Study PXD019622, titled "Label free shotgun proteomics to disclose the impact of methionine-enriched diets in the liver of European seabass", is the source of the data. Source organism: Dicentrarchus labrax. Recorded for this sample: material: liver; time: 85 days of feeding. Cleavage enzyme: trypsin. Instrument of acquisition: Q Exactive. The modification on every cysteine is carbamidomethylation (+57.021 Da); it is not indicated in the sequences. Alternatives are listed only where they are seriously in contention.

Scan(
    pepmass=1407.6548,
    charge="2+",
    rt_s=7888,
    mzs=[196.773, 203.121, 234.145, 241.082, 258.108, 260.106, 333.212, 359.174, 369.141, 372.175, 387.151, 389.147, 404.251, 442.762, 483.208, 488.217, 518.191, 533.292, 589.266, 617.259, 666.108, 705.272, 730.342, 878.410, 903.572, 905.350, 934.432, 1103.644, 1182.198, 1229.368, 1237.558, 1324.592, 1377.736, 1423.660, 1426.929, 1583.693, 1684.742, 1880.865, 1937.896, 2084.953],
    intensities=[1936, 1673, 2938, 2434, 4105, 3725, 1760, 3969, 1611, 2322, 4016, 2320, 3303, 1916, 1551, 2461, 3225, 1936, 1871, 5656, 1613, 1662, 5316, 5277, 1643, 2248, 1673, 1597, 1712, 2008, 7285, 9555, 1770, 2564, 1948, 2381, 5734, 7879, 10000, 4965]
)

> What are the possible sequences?
VMQEEIFGPVTCVSPFDTEDEAVSK
Chance of being right: 90%

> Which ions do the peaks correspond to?
234.145 y2 | 333.212 y3 | 404.251 y4 | 533.292 y5 | 878.410 y8 | 1237.558 y11 | 1324.592 y12 | 1423.660 y13 | 1583.693 y14 | 1684.742 y15 | 1880.865 y17 | 1937.896 y18 | 2084.953 y19 | 359.174 b3 | 488.217 b4 | 617.259 b5 | 730.342 b6 | 934.432 b8 | 203.121 a2 | 589.266 a5 | 258.108 int(QE) | 260.106 int(MQ) | 369.141 int(QEE-H2O) | 372.175 int(EEI) | 387.151 int(QEE) | 389.147 int(MQE) | 518.191 int(MQEE) | 705.272 int(PFDTED)